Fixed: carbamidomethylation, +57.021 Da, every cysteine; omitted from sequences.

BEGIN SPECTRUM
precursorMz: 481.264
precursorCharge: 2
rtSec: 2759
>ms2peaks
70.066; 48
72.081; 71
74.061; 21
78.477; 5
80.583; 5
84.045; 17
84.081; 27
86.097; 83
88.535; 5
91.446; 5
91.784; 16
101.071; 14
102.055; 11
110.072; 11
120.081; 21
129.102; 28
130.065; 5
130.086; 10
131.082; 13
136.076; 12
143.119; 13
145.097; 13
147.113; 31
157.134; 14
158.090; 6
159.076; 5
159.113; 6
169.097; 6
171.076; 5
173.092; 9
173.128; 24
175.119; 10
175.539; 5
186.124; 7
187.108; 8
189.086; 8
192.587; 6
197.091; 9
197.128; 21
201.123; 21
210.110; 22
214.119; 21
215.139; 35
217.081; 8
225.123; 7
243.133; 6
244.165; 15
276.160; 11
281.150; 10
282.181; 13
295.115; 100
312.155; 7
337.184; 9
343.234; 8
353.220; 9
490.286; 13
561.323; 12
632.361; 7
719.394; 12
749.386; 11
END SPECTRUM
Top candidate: ELSAATLEK (prob. 99%)
Mods: none
Formula: C41H72N10O16
Monoisotopic mass: 960.5128 Da
Share of listed intensity explained: 33%
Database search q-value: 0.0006
Protein match: Surfeit locus protein 6 (Surf6, P70279)
Position in protein: 134-142
Neutral mass: 960.513 Da
Stretches of unproven order: E1-L2, T6-E8
Peak identities:
immonium T: 74.06
immonium E-H2O: 84.05
immonium K-NH3: 84.08
immonium L/I: 86.10
a1: 102.06
y1-H2O: 129.10
y1-NH3: 130.09
y1: 147.11
a2: 215.14
b2-H2O: 225.12
b2: 243.13
b3-H2O: 312.16
y4: 490.29
y5: 561.32
y6: 632.36
y7: 719.39

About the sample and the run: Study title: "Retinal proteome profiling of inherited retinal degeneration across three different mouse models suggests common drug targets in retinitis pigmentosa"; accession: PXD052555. The biological source of the sample is Mus musculus. Experimental condition: material: retina; genotype: wild type; health: healthy; time: postnatal day 38; setting: dark rearing to postnatal day 28, then cyclic light rearing for 9 days; sex: female. The digest was prepared with trypsin. Acquisition: HCD on Q Exactive.